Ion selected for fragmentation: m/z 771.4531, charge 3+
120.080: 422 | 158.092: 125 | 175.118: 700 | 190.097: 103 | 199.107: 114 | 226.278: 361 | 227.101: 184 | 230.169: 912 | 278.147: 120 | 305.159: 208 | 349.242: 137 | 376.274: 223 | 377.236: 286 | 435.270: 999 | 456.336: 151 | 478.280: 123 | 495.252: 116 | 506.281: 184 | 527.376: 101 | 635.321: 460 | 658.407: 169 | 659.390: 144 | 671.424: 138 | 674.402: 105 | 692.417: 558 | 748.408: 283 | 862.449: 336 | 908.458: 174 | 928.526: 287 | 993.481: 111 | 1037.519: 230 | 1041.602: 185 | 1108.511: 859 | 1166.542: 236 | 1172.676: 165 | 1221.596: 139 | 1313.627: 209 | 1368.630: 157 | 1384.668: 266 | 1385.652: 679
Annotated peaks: {"y1": 376.27, "y8": 1172.68, "b2": 456.34, "b4": 671.42, "b6": 928.53, "b7": 1041.60, "cleaved tag": 230.17}
Best candidate: [+229.1629]-LLSQQELVPELENTIK[+229.1629]
P(correct): 0.90
Modified residues: a TMT 6/10/11-plex tag on the N-terminus and a TMT 6/10/11-plex tag on K16
Formula: C98[13C]8H180N22[15N]2O32
Share of listed intensity explained: 18%
Bond coverage: 6 of 15
Protein match: GRIP and coiled-coil domain-containing protein 2 (GCC2, Q8IWJ2)
Location: 547-562
Stretches of unproven order: L1-L2, S3-Q4, Q5-E6, P9-I15

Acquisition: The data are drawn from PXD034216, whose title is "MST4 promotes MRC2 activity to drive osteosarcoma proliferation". Biological source: Homo sapiens. Recorded for this sample: strain: SaOS-2; material: osteosarcoma cells; tmt mix: MST4 overexpression and empty vector control, three replicates each. Proteins were digested with trypsin. Instrument and fragmentation method: Orbitrap Fusion, HCD.